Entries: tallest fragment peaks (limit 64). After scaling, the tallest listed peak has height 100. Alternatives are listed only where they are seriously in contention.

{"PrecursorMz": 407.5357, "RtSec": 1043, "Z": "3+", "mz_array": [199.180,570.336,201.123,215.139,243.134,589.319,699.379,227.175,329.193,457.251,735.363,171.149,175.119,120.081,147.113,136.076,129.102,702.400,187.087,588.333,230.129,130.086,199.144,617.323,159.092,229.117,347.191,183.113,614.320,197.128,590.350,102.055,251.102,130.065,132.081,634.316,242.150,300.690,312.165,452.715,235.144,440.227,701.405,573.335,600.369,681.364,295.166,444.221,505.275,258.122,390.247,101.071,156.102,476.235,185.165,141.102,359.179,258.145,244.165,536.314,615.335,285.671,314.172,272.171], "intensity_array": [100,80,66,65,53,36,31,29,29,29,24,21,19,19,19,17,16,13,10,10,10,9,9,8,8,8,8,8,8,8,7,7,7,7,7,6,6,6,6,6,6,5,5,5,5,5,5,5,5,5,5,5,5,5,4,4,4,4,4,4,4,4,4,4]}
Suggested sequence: DIAWTEDSKR (prob. 99%)
Formula: C52H81N15O19; Precursor mass error: +1.6 ppm; Bonds covered: 6 of 9; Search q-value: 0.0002; Source protein: WD repeat-containing protein 1 (WDR1, O75083); Position in protein: 107-116; Observed mass: 1219.585 Da; Order not shown by the fragments: D1-I2, A3-W4, S8-K9
Peak annotations: 102.055 [E immonium] | 159.092 [W immonium] | 175.119 [y1] | 201.123 [a2] | 229.117 [b2] | 359.179 [y6-H2O(2+)] | 390.247 [y3] | 452.715 [y7-NH3(2+)] | 505.275 [y4] | 634.316 [y5] | 735.363 [y6]

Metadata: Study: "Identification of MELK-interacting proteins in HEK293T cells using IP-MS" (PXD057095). The sample was taken from Homo sapiens. Proteins were digested with trypsin. The instrument in this experiment was Q Exactive HF; ions were fragmented by HCD.